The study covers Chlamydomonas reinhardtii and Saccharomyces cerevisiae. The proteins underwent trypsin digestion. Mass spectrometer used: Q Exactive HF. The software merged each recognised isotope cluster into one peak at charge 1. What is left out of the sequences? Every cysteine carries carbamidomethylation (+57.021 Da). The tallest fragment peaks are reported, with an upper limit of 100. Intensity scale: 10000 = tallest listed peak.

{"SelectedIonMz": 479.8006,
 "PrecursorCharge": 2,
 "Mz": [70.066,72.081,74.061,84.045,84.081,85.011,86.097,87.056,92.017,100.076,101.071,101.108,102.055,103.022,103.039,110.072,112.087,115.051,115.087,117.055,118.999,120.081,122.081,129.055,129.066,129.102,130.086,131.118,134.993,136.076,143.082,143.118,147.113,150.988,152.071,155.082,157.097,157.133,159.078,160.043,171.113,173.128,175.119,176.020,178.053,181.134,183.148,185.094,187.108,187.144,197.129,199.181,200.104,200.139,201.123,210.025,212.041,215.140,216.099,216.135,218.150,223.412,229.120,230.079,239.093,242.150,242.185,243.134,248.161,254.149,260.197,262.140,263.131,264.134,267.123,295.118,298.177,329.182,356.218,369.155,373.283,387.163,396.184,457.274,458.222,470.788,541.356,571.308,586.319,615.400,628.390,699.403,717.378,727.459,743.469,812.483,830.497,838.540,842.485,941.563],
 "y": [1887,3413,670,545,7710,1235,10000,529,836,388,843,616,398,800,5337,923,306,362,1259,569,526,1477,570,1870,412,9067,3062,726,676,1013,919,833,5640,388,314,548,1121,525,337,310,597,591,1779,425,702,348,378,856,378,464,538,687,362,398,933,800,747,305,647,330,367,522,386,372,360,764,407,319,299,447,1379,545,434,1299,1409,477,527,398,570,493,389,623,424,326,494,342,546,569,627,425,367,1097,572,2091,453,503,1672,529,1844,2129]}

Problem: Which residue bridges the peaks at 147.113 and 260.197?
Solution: The difference is 113.084, which corresponds to leucine or isoleucine (L/I), residue mass 113.084.

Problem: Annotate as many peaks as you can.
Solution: imm(L/I) 86.097, y1-H2O 129.102, imm(K-NH3) 84.081, y1 147.113, y1-NH3 130.086, y7 830.497, y2 260.197, b6 699.403, imm(Q) 101.071, b5 586.319, a1 101.108, int(IEL) 356.218, imm(E-H2O) 84.045, b7 812.483, int(SQIE) 458.222, y6 743.469, y5 615.400, y2-H2O 242.185, int(SQI) 329.182, imm(E) 102.055, y3 373.283, p-H2O++ 470.788, b2 216.135, b4 457.274

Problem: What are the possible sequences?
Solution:
  KSQIELIK (firm, 99%)

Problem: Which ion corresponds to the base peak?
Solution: The ion at m/z 86.097 is imm(L/I), corresponding to the immonium ion of leucine or isoleucine.

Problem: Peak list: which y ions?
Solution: y1, y2, y3, y5, y6 and y7.